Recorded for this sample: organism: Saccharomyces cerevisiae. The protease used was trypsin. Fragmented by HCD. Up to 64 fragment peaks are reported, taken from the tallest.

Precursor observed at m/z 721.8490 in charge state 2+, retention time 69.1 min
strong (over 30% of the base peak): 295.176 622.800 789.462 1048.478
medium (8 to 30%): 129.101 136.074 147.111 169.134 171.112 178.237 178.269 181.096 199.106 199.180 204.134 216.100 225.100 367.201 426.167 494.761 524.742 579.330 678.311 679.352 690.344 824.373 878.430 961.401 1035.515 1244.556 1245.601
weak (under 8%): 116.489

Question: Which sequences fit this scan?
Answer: PTPVSHNDDLYGK
How sure: almost certain

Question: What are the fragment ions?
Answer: 129.101 is y1-H2O, 136.074 is Imm-Y, 147.111 is y1, 171.112 is a2, 181.096 is b2-H2O, 199.106 is b2, 204.134 is y2, 367.201 is y3, 524.742 is y9^2, 622.800 is y11^2, 824.373 is y7, 1048.478 is y9

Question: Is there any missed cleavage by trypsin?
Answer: No, none.

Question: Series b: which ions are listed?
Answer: b2.

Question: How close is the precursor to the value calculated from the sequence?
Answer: The calculated m/z comes out at 721.8492, for an error of -0.2 ppm.